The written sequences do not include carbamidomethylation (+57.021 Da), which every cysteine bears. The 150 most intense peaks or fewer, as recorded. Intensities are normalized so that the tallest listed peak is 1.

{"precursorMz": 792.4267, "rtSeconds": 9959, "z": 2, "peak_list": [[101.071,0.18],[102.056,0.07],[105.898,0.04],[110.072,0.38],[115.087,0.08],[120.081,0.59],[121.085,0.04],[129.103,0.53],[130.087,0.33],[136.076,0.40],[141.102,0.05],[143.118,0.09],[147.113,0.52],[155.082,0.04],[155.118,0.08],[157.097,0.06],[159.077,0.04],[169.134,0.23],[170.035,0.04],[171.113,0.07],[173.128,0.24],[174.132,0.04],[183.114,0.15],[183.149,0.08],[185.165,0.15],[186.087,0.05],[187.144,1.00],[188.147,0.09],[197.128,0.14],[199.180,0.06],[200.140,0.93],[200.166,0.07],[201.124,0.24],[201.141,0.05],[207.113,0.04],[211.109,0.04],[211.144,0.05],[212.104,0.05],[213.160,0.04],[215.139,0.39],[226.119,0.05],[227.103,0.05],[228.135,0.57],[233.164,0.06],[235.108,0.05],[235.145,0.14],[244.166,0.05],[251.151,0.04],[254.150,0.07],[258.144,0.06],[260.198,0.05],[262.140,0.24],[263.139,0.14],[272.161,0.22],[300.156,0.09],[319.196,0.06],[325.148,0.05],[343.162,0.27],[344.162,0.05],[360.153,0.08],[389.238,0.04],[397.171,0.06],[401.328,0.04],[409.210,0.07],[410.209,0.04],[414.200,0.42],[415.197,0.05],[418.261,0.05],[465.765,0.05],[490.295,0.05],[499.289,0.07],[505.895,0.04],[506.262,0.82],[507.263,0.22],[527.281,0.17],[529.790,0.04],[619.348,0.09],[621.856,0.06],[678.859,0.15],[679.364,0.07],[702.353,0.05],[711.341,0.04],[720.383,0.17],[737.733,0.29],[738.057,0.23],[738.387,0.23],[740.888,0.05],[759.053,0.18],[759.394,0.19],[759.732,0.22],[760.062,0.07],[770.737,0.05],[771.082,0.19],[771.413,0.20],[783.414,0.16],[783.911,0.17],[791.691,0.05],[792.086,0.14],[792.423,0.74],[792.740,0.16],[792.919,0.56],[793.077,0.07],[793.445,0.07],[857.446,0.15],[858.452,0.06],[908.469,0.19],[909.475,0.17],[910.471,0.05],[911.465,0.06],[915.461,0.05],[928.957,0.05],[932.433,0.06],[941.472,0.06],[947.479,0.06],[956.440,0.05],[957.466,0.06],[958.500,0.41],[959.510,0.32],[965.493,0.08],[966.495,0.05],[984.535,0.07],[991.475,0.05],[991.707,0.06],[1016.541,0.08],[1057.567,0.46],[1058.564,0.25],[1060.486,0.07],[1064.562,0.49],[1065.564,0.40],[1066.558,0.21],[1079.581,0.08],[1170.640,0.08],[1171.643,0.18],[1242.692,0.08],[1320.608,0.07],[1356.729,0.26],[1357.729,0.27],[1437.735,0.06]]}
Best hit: NLDALVTHTLPFDK
Conf.: confident
Other candidates: none
Theoretical neutral mass: 1582.8355 Da
Mass error: +2.1 ppm
Intensity explained: 62%
Source protein: All-trans-retinol dehydrogenase [NAD(+)] ADH4 (ADH4, P08319)
Position in protein: 347-360
Protein's organism: Homo sapiens
Order not shown by the fragments: N1-L2
Peak identities:
110.072: imm(H)
120.081: imm(F)
121.085: imm(F) isotope
129.103: y1-18
130.087: y1-17
147.113: y1
173.128: int. VT-28
174.132: int. VT-28 isotope
183.114: int. VT-18
183.149: int. LP-28
185.165: int. LV-28
187.144: int. TL-28
188.147: int. TL-28 isotope
197.128: int. TL-18
200.140: a2
201.124: int. VT
201.141: a2 isotope
211.109: b2-17
211.144: int. LP
213.160: int. LV
215.139: int. TL
228.135: b2
262.140: y2
300.156: int. LDA
325.148: b3-18
343.162: b3
360.153: int. PFD
397.171: b4-17
409.210: y3
414.200: b4
499.289: a5
506.262: y4
507.263: y4 isotope
527.281: b5
619.348: y5
678.859: y12^2+
679.364: y12^2+ isotope
720.383: y6
783.414: parent-18^2+
783.911: parent-17^2+
792.423: parent^2+
792.919: parent^2+ isotope
857.446: y7
858.452: y7 isotope
941.472: y8-17
947.479: b9-18
958.500: y8
959.510: y8 isotope
965.493: b9
966.495: b9 isotope
1057.567: y9
1058.564: y9 isotope
1170.640: y10
1356.729: y12
1357.729: y12 isotope
1437.735: b13

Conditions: The sample was obtained from Homo sapiens. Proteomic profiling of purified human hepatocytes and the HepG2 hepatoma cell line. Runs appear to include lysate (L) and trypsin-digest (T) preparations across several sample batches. Fragmentation method: HCD.